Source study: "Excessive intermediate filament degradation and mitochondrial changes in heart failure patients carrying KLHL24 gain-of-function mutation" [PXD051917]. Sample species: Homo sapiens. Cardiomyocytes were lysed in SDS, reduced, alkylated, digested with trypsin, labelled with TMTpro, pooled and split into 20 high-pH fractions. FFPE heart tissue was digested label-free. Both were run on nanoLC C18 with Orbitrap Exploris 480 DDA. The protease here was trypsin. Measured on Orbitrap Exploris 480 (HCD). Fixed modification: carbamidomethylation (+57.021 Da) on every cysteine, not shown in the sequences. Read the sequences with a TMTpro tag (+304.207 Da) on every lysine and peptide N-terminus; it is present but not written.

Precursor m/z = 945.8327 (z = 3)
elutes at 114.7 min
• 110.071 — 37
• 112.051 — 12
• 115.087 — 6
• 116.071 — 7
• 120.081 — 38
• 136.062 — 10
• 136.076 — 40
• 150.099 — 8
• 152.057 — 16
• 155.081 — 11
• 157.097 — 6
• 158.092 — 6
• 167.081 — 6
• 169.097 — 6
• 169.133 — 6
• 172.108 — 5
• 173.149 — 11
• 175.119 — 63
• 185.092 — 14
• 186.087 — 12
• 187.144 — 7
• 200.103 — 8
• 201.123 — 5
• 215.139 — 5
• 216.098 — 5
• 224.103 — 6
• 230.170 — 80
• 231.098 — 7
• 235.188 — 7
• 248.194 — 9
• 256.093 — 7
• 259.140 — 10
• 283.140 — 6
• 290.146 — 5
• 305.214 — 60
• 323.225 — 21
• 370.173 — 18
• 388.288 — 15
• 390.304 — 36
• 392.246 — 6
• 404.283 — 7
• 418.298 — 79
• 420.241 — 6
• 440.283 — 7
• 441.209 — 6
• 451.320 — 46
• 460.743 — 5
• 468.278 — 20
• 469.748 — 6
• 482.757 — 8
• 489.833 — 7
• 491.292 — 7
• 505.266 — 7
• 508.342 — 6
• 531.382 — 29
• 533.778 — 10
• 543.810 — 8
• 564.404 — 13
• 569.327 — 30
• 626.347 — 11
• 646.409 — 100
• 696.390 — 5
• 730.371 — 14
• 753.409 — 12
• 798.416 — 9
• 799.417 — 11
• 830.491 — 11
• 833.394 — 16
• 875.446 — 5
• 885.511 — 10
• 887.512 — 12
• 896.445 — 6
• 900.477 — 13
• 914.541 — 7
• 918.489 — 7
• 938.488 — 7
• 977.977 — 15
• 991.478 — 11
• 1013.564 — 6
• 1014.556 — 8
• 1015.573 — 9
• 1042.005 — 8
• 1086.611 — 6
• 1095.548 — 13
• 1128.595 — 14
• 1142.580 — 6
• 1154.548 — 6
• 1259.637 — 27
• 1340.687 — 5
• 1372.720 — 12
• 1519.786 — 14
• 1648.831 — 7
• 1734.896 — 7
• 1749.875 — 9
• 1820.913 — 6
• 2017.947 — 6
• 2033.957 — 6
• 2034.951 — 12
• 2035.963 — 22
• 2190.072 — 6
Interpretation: IIDPSGQATEFIMNEYKDR
Estimated confidence: 0.99
Next best: n/a
Share of listed intensity explained: 45%
Cleavages seen: 16 of 18
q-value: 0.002
Source protein: Cytoplasmic dynein 1 heavy chain 1 (DYNC1H1, Q14204)
Position in protein: 3589-3607
Taxon: Homo sapiens
What each peak is:
* 120.081 = immonium F
* 136.076 = immonium Y
* 158.092 = y1-NH3
* 175.119 = y1
* 290.146 = y2
* 305.214 = intact tag
* 370.173 = int(PSGQ)
* 390.304 = a1
* 418.298 = b1
* 441.209 = int(PSGQA)
* 531.382 = b2
* 646.409 = b3
* 830.491 = b5
* 875.446 = y11++
* 885.511 = y4
* 887.512 = b6
* 1014.556 = y5
* 1015.573 = b7
* 1086.611 = b8
* 1095.548 = y16++
* 1128.595 = y6
* 1259.637 = y7
* 1372.720 = y8
* 1519.786 = y9
* 1648.831 = y10
* 1749.875 = y11
* 1820.913 = y12
* 2190.072 = y16